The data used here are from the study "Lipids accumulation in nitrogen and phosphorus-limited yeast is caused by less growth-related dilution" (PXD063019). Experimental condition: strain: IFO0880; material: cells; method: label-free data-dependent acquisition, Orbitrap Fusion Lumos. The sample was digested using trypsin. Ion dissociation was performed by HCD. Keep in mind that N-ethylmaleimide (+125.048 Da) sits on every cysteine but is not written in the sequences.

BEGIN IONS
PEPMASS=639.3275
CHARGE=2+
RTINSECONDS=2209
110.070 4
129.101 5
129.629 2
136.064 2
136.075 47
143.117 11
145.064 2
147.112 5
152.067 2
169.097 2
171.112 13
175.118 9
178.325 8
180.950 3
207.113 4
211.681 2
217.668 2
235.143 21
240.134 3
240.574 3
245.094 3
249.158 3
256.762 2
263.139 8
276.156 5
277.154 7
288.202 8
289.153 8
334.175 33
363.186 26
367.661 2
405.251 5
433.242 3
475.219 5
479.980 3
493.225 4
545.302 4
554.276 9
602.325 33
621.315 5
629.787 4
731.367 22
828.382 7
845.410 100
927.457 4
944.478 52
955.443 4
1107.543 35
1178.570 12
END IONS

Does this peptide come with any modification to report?
Negative.

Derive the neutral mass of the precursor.
The m/z less the proton mass (1.00728), all multiplied by 2, is 1276.640 Da.

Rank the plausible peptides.
VAYVNEGQELR
P(correct): 0.99
Close rivals: none

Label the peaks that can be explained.
845.410 (y7), 944.478 (y8), 136.075 (imm(Y)), 1107.543 (y9), 602.325 (y5), 334.175 (b3), 731.367 (y6), 235.143 (internal-YV-CO), 171.112 (b2), 1178.570 (y10), 143.117 (a2), 175.118 (y1), 554.276 (y9²⁺), 263.139 (internal-YV), 288.202 (y2), 828.382 (y7-NH3), 405.251 (a4), 927.457 (y8-NH3), 545.302 (y4), 433.242 (b4)

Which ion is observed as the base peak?
At m/z 845.410 the ion is y7, which denotes the last 7 residues (NEGQELR), charge 1+.

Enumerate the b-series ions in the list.
b2, b3 and b4.

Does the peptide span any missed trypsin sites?
Missed cleavages: none.

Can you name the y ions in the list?
y1, y2, y4, y5, y6, y7, y8, y9 and y10.